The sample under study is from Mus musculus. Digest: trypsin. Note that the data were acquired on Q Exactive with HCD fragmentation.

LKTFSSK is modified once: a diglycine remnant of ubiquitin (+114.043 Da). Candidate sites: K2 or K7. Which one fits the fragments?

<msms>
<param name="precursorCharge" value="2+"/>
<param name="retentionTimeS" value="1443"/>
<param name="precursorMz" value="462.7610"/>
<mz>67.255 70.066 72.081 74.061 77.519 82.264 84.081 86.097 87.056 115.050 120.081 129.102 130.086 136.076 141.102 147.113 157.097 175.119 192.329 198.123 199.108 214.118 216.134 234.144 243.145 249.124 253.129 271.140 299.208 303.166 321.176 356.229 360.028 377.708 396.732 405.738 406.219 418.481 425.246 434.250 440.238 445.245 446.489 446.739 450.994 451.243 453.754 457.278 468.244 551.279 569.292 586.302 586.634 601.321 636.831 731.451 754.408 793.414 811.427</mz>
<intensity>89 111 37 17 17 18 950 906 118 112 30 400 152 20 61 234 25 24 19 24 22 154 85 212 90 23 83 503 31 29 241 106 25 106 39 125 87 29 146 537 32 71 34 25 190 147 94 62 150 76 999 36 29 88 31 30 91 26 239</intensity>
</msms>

The peptide is LK[+114.0429]TFSSK, with the modification on K2. The signal assigned to y1 at 147.113, y3 at 321.176 and y5 at 569.292 is compatible with K2 and not with K7.

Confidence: 99%
Peak labels: T immonium = 74.061, K-NH3 immonium = 84.081, L/I immonium = 86.097, F immonium = 120.081, y1-H2O = 129.102, y1-NH3 = 130.086, y1 = 147.113, y2-H2O = 216.134, y2 = 234.144, int. TF = 249.124, y3-H2O = 303.166, y3 = 321.176, b2 = 356.229, y6++ = 406.219, precursor-H2O++ = 453.754, b3 = 457.278, y4 = 468.244, y5-H2O = 551.279, y5 = 569.292, y6-H2O = 793.414, y6 = 811.427